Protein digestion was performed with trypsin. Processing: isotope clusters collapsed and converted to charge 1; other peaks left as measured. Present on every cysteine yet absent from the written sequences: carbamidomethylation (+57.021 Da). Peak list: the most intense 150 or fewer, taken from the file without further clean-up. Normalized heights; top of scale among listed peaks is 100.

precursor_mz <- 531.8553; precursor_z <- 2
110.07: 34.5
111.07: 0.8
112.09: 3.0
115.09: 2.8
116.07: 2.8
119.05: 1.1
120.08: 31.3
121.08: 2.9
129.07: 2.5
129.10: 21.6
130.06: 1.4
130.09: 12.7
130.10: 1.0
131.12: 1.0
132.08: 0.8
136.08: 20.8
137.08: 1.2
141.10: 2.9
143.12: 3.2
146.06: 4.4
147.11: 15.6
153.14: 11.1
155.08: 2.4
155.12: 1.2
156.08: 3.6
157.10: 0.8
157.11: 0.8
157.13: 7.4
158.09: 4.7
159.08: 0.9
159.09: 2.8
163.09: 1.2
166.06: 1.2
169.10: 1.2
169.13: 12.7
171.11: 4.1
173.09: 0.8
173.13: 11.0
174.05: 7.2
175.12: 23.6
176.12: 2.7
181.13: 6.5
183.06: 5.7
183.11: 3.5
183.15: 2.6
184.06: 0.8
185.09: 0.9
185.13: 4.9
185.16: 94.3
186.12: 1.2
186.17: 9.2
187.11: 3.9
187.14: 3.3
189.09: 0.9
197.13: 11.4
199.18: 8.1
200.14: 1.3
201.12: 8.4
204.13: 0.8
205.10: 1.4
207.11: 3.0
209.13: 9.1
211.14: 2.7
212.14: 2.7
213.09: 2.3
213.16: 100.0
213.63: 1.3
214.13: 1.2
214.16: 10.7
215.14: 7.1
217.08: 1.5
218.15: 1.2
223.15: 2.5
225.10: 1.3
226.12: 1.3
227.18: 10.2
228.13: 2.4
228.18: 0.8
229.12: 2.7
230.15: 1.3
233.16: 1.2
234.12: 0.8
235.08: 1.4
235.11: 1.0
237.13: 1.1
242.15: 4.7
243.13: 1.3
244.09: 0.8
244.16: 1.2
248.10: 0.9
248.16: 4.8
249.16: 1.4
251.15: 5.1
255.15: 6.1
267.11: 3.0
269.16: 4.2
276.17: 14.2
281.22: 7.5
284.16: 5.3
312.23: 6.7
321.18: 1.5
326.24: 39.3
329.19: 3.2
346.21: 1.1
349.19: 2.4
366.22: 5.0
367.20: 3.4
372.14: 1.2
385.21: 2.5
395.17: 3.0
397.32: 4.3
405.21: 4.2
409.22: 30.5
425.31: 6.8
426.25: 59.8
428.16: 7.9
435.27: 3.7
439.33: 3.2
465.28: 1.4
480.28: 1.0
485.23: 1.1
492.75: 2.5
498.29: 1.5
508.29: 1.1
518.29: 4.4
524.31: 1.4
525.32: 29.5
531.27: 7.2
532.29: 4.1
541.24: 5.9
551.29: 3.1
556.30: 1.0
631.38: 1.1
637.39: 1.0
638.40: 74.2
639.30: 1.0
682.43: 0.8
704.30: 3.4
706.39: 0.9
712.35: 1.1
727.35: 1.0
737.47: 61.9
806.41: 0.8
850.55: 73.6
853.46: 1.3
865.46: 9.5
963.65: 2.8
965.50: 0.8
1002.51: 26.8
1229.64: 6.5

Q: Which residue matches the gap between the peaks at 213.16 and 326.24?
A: With a residue mass of 113.08, leucine or isoleucine (L/I) matches the gap of 113.08.

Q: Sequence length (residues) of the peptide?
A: It contains 10 residues.

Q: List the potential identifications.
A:
1. VLLVLVPGPR - 99%

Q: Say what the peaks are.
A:
112.09: immonium R-17
155.08: int PG
157.11: y1-18
158.09: y1-17
169.13: int VP-28
175.12: y1
176.12: y1 M+1
185.16: a2
186.17: a2 M+1
197.13: int VP
199.18: int LL-28
213.16: b2
214.16: b2 M+1
227.18: int LL
228.18: int LL M+1
255.15: y2-17
312.23: int VLV
326.24: b3
397.32: a4
409.22: y4-17
425.31: b4
426.25: y4
439.33: int LLVL
508.29: y5-17
525.32: y5
638.40: y6
737.47: y7
850.55: y8

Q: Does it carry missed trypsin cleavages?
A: The peptide contains none.